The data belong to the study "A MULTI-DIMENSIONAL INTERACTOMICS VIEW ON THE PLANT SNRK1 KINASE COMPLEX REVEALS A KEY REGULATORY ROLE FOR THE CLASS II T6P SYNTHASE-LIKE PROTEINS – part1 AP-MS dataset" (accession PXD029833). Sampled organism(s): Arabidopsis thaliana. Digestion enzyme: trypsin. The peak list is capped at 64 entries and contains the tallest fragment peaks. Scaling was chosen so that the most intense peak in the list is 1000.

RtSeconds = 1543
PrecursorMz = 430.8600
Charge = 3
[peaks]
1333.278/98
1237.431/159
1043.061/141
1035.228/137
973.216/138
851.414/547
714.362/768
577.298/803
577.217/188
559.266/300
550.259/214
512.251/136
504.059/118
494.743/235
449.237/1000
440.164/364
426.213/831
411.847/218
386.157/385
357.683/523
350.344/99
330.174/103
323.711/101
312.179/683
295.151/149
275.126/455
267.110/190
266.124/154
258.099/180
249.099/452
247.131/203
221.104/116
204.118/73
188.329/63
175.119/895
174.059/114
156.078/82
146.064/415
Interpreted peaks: {"175.119": "y1+ +R", "312.179": "y2+ +H", "449.237": "y3+ +H", "577.298": "y4+ +Q", "714.362": "y5+ +H", "357.683": "y5++", "851.414": "y6+ +H", "426.213": "y6++", "494.743": "y7++ +H", "559.266": "y8++ +E", "174.059": "b1+ +[Acetyl]-M", "440.164": "b3+ +EH", "577.217": "b4+ +H", "295.151": "y2-NH3+", "550.259": "y8-H2O++", "146.064": "a1+", "247.131": "internal HH-CO", "249.099": "internal EH-H2O", "266.124": "internal HQ", "267.110": "internal EH", "275.126": "internal HH"}
Assignment: [Acetyl]-MEHHHQHHR
Confidence in the match: 0.99
Molecular formula: C53H75N23O14S | Monoisotopic mass: 1289.5585 Da | Measured neutral mass: 1289.558 Da | Residues whose order the peaks leave open: none